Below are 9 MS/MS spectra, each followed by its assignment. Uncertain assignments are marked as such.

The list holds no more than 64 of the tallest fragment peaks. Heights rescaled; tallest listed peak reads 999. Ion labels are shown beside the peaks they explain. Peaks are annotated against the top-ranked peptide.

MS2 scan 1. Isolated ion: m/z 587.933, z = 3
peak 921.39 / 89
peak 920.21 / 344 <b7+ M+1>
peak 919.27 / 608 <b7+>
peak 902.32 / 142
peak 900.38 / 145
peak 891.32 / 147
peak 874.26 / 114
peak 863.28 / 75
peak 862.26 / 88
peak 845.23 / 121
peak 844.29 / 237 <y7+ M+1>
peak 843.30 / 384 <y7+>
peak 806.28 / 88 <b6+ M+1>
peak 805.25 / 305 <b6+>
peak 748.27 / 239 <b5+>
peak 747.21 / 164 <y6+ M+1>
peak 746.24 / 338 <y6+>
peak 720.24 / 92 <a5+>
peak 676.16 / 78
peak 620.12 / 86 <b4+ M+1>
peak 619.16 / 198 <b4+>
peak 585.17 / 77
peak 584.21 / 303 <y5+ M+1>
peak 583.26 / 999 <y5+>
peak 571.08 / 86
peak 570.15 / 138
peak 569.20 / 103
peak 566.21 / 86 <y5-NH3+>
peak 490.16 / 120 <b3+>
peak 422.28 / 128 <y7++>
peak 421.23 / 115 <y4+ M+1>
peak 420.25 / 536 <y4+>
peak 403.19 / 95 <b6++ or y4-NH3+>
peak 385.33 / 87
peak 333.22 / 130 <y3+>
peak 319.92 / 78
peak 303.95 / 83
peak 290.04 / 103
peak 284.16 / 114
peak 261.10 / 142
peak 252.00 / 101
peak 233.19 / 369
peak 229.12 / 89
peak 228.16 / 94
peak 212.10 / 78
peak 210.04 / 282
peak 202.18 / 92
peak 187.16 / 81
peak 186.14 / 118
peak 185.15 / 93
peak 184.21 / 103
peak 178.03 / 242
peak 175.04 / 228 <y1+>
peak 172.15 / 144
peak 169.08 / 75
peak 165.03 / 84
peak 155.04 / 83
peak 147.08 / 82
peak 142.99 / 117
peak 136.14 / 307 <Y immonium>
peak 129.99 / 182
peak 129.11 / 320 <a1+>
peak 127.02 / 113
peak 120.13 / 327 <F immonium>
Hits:
1. RFE[+57.0215]EEGNPYYSSAR, probability 40%
2. [+57.0215]-RFEEEGNPYYSSAR, probability 25%
3. RFEE[+57.0215]EGNPYYSSAR, probability 5%
The site of the modification is ambiguous.

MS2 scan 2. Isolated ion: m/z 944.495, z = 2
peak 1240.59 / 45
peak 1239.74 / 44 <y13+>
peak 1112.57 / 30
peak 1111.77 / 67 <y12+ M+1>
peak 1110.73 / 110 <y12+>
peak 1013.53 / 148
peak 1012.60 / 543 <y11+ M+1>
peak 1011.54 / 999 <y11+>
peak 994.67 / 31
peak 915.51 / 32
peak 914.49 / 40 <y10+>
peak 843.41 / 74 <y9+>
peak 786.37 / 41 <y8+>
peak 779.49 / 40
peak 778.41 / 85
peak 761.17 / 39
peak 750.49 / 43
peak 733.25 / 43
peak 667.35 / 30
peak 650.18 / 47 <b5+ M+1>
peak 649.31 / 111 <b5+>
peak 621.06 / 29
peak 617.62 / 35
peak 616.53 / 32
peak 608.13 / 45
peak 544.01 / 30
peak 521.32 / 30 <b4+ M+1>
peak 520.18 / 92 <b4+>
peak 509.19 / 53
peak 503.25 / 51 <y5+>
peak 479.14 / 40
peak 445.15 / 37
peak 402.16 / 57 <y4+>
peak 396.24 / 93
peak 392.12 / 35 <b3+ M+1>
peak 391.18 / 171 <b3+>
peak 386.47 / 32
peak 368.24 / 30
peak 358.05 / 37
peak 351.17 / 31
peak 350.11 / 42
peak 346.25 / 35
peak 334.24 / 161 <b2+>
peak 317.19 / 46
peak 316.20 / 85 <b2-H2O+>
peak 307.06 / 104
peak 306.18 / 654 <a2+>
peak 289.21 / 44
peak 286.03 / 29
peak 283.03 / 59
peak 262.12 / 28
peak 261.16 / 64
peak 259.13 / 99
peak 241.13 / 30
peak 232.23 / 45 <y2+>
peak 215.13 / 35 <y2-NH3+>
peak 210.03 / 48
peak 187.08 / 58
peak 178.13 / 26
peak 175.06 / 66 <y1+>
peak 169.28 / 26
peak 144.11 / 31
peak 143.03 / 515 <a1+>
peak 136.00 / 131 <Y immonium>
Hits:
1. [+57.0215]-LYGEEEVPAGGIITGIGR, probability 70%

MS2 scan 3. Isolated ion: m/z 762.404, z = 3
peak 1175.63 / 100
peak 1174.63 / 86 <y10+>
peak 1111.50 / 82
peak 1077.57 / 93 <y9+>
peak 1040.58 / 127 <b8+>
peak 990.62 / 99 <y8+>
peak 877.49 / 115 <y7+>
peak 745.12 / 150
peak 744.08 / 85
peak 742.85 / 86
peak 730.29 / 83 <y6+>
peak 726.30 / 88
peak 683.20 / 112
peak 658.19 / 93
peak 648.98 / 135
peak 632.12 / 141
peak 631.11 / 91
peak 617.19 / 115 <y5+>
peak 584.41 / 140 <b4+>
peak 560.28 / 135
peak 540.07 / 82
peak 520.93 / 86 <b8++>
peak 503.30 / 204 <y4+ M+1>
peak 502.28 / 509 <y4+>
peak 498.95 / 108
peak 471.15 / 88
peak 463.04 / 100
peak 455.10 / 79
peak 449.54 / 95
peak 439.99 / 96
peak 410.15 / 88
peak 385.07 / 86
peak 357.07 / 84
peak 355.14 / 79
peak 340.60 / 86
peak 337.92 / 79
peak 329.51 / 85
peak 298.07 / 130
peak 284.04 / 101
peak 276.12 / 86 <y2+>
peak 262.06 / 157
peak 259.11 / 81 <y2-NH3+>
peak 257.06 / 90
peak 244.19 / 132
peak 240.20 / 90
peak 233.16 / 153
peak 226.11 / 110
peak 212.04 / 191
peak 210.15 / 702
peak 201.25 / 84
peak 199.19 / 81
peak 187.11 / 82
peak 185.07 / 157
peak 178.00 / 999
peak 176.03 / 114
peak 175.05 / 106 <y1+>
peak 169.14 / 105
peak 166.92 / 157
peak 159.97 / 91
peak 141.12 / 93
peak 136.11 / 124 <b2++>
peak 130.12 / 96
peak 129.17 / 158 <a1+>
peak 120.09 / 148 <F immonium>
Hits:
1. RNQK[+57.0215]VVEEAPSIFLDPETR, probability 50%
2. [+57.0215]-RNQKVVEEAPSIFLDPETR, probability 10%
The site of the modification is ambiguous.

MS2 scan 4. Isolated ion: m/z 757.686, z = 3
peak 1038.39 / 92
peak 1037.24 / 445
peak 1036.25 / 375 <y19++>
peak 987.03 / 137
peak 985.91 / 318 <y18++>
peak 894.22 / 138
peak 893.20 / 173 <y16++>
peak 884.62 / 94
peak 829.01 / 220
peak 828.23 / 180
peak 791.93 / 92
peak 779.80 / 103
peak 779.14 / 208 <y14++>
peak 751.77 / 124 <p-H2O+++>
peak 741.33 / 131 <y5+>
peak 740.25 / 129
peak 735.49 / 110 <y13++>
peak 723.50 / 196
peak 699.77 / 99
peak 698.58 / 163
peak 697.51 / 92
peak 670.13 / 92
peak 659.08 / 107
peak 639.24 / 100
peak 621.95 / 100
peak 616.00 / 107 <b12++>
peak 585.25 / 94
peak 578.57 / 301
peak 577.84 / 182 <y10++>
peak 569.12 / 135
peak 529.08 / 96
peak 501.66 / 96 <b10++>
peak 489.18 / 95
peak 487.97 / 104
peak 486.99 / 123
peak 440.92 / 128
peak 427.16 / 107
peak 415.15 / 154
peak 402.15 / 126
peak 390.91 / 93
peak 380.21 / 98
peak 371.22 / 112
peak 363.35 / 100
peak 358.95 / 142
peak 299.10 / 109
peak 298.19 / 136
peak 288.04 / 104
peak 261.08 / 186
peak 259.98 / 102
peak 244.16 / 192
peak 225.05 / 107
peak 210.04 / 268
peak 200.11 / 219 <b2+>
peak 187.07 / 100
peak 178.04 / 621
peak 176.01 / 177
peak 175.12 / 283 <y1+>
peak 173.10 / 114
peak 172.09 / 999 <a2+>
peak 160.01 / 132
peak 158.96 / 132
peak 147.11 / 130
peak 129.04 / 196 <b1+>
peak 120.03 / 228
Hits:
1. [+57.0215]-AATGEEVSAEDLGGADLHC[+57.0215]RR, probability 85%
Residues whose order the peaks leave open: G4-E5, E6-V7, A9-E10, G13-D16, L17-R20

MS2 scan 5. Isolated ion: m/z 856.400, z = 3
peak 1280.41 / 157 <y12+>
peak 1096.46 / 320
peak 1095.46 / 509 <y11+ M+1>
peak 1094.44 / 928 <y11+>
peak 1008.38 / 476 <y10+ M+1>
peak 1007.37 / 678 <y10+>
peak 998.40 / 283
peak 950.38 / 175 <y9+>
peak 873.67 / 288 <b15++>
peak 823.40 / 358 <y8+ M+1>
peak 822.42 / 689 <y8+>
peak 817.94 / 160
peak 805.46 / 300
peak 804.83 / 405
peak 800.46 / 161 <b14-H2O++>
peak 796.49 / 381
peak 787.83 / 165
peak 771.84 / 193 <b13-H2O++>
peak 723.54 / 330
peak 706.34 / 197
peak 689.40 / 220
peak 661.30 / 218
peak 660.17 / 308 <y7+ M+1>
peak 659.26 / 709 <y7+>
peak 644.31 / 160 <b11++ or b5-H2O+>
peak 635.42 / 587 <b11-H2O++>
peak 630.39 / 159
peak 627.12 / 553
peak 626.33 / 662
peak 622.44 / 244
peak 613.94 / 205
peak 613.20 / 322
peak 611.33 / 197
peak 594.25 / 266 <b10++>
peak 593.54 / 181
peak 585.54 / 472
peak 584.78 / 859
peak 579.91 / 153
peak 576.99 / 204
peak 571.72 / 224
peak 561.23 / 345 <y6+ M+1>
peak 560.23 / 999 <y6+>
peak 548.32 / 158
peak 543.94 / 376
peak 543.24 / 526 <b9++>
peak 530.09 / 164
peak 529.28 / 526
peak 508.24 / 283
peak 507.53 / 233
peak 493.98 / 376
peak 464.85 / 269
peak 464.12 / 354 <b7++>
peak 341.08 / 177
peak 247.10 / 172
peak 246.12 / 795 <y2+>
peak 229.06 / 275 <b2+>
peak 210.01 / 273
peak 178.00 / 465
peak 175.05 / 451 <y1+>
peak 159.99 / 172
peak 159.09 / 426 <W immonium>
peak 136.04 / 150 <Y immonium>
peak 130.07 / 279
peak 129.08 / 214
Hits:
1. NNYRNAH[+57.0215]SATTWSGQYVGGAEAR, probability 65%

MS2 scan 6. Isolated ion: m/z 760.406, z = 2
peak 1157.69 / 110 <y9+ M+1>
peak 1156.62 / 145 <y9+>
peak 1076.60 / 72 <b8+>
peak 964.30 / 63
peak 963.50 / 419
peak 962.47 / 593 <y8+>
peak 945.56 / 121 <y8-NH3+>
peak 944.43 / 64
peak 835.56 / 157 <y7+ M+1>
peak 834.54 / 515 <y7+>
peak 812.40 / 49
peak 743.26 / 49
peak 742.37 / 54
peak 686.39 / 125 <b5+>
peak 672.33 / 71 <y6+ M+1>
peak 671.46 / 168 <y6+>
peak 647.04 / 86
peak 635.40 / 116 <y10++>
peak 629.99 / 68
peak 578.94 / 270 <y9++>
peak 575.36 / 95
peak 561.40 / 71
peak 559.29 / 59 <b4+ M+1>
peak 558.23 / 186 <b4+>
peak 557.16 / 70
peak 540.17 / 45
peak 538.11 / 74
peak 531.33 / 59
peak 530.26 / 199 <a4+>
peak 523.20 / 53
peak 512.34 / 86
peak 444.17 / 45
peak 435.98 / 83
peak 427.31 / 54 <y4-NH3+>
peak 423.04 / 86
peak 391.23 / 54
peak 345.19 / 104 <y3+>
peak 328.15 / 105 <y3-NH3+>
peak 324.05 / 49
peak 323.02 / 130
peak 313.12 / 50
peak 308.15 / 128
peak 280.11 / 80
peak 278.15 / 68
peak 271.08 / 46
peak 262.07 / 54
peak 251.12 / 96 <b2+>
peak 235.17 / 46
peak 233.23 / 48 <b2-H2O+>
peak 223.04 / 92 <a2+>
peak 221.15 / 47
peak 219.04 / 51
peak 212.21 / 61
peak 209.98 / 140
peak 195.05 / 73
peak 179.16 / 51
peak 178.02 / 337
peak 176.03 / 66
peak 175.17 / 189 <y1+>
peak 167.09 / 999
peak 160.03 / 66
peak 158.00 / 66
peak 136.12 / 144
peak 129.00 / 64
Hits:
1. YSLH[+57.0215]QYNIVGLR, probability 75%

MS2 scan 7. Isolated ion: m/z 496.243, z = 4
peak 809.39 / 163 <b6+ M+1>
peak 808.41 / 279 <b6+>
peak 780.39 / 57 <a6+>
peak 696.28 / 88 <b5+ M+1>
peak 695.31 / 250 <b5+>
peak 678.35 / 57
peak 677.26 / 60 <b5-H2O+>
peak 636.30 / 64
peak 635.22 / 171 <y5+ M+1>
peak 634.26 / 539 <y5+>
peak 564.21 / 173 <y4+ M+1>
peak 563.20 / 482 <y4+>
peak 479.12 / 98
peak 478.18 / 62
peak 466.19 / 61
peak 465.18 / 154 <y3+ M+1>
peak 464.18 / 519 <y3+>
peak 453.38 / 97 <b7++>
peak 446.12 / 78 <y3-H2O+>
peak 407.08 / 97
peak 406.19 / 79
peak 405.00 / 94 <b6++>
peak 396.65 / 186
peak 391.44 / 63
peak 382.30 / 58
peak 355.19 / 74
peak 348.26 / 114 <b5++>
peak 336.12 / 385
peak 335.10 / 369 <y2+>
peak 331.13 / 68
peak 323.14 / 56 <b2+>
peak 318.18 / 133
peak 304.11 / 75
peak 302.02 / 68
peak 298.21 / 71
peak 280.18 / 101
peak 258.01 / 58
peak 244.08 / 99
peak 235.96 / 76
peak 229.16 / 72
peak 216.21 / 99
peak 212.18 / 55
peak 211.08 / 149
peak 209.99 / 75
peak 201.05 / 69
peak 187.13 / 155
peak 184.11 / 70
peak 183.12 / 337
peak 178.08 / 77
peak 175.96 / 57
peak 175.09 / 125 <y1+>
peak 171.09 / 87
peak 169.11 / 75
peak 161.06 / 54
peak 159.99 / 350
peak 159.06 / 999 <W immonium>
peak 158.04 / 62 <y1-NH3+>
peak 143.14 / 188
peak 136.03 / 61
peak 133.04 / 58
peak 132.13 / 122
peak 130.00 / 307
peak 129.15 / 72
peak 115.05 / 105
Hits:
1. H[+57.0215]KQEDIPISGWAVEC[+57.0215]R, probability 35%
2. [+57.0215]-HKQEDIPISGWAVEC[+57.0215]R, probability 25%
3. HK[+57.0215]QEDIPISGWAVEC[+57.0215]R, probability 10%
The site of the modification is ambiguous.

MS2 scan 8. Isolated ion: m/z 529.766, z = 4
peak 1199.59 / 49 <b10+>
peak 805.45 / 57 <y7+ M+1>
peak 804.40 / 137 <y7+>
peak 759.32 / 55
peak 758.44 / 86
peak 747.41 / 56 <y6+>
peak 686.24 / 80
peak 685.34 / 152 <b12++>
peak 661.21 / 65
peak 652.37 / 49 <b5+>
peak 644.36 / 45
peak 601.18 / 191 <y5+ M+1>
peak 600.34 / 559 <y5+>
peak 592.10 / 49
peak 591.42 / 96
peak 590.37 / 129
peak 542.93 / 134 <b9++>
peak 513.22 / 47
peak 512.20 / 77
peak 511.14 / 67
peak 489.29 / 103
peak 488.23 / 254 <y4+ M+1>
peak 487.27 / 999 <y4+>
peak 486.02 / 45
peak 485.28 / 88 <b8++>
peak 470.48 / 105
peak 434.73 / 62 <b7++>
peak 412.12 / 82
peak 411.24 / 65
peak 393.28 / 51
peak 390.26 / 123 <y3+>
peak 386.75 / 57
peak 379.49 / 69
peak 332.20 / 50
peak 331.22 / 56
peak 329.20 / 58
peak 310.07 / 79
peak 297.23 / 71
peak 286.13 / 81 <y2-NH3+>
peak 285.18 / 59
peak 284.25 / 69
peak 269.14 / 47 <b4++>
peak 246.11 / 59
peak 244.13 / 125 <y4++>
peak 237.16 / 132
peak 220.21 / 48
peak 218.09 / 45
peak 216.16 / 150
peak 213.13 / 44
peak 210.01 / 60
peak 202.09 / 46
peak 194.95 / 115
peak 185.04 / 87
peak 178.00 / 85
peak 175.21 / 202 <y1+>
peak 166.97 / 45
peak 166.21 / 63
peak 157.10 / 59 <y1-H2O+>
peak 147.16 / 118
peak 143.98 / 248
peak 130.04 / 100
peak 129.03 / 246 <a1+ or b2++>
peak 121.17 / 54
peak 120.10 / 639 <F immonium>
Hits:
1. RVH[+57.0215]SDSETDDIGFIPSKR, probability 40%
2. [+57.0215]-RVHSDSETDDIGFIPSKR, probability 20%
3. RVHSD[+57.0215]SETDDIGFIPSKR, probability 10%
The site of the modification is ambiguous.

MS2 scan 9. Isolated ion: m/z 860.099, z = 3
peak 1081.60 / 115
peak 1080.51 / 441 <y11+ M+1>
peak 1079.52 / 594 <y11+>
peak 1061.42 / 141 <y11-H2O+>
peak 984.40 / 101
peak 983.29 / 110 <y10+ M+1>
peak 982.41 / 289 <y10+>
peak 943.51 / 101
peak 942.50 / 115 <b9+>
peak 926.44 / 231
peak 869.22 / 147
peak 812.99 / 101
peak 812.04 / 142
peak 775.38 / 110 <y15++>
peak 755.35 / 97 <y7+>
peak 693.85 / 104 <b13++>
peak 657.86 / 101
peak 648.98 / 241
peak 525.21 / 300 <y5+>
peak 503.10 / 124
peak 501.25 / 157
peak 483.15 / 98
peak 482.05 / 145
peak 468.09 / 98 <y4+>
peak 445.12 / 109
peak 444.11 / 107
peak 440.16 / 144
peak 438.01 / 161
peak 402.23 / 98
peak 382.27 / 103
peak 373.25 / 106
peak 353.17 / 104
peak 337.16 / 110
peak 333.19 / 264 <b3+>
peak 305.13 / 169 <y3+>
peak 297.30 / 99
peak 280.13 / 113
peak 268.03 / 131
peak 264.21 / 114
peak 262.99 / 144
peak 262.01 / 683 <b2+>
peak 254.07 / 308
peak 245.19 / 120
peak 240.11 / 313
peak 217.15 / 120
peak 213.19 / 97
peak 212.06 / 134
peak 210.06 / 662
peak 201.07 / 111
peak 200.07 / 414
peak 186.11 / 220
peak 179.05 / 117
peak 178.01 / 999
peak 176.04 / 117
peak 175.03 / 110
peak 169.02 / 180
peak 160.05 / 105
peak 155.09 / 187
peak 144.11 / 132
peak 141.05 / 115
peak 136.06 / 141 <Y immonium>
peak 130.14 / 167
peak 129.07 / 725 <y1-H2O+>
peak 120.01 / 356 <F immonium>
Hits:
1. FNAKPGVIDSK[+57.0215]GDIPGLGDDGYGTK, probability 45%
2. FNAKPGVIDSKGD[+57.0215]IPGLGDDGYGTK, probability 20%
The site of the modification is ambiguous.

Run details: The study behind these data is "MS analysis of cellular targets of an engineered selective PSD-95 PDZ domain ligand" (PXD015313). Organism of origin: Rattus norvegicus. Recorded for this sample: strain: Sprague-Dawley; material: brain lysate pull-down; extract: streptavidin pull-down, in-gel tryptic digest. The protein sample was treated with trypsin for digestion. Recorded with HCD fragmentation (instrument: Orbitrap Fusion Lumos). Low-resolution MS/MS; allow 0.5 m/z on fragment masses.